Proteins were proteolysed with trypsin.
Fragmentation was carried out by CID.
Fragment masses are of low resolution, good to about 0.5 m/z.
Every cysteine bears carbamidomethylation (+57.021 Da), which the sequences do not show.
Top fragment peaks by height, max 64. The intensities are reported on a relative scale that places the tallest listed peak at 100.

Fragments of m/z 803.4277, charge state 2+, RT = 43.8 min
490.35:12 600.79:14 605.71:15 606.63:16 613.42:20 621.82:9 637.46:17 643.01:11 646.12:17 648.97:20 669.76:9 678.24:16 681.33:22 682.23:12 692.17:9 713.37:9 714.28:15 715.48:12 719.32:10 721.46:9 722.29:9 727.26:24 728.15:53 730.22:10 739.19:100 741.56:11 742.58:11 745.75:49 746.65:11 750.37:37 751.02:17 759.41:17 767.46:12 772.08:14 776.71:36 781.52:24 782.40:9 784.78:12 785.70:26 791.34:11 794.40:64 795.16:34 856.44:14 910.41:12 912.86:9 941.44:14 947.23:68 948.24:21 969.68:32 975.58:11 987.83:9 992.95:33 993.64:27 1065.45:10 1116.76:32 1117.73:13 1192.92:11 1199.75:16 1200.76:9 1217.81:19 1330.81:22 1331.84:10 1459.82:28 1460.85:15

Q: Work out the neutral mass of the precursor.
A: From (m/z − 1.00728) × 2 we get 1604.841 Da.

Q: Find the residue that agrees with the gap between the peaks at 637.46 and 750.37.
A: Peak-to-peak difference 112.91; matches leucine or isoleucine (L/I), residue mass 113.08.

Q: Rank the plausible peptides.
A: EVRIDENIFTLEK, probability 0.99

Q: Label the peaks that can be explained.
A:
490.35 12 y4
600.79 14 ?
605.71 15 ?
606.63 16 ?
613.42 20 b5
621.82 9 ?
637.46 17 y5
643.01 11 ?
646.12 17 ?
648.97 20 ?
669.76 9 ?
678.24 16 ?
681.33 22 ?
682.23 12 ?
692.17 9 ?
713.37 9 ?
714.28 15 ?
715.48 12 ?
719.32 10 ?
721.46 9 ?
722.29 9 ?
727.26 24 ?
728.15 53 ?
730.22 10 ?
739.19 100 y12 2+
741.56 11 ?
742.58 11 b6
745.75 49 ?
746.65 11 ?
750.37 37 y6
751.02 17 ?
759.41 17 ?
767.46 12 ?
772.08 14 ?
776.71 36 ?
781.52 24 ?
782.40 9 ?
784.78 12 ?
785.70 26 ?
791.34 11 ?
794.40 64 precursor-H2O 2+
795.16 34 ?
856.44 14 b7
910.41 12 ?
912.86 9 ?
941.44 14 ?
947.23 68 ?
948.24 21 ?
969.68 32 b8
975.58 11 y8-H2O
987.83 9 ?
992.95 33 ?
993.64 27 y8
1065.45 10 ?
1116.76 32 b9
1117.73 13 b9 isotope
1192.92 11 ?
1199.75 16 b10-H2O
1200.76 9 b10-H2O isotope
1217.81 19 b10
1330.81 22 b11
1331.84 10 b11 isotope
1459.82 28 b12
1460.85 15 b12 isotope